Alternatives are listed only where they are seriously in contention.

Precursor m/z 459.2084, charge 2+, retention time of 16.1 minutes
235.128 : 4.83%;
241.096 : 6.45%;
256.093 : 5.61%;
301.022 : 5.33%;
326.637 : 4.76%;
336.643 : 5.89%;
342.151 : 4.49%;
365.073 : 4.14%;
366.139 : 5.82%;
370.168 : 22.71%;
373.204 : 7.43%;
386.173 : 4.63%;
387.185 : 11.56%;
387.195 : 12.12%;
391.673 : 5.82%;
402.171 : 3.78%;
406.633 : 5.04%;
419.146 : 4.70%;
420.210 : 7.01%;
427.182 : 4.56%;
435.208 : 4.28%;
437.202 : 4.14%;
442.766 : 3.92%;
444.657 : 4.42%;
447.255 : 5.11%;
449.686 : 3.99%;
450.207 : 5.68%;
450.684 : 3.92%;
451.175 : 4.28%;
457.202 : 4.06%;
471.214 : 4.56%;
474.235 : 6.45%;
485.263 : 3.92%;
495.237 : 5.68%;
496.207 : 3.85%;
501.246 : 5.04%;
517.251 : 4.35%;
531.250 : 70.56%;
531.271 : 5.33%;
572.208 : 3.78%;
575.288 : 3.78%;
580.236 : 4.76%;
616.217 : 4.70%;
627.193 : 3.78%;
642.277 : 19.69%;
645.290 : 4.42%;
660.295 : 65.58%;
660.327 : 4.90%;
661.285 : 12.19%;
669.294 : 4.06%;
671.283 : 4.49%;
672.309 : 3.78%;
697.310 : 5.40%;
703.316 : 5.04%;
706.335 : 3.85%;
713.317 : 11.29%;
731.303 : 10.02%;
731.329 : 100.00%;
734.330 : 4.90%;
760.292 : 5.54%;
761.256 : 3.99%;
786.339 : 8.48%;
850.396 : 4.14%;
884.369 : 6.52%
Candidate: WAEGSPDR
Probability: 0.99
Modified residues: none | Chemical formula: C39H56N12O14 | Theoretical neutral mass: 916.4039 Da | Matched intensity: 53% | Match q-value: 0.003 | Source protein: Methionine--tRNA ligase (metG, B8H5U4) | Location: 273-280 | Taxon: Caulobacter vibrioides | Measured neutral mass: 916.402 Da | Termini: one end was not made by the enzyme
Peak assignments: {"y3-NH3": 370.168, "y3": 387.195, "precursor-H2O^2": 450.207, "y4-NH3": 457.202, "y4": 474.235, "y5": 531.250, "y6-H2O": 642.277, "y6": 660.295, "y7-H2O": 713.317, "y7": 731.329}

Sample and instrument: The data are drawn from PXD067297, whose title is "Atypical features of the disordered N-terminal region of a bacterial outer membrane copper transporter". Organism of origin: Caulobacter vibrioides NA1000. Sample details: strain: NA1000; medium: PYE. Enzyme used for proteolysis: trypsin. Instrument of acquisition: timsTOF Pro.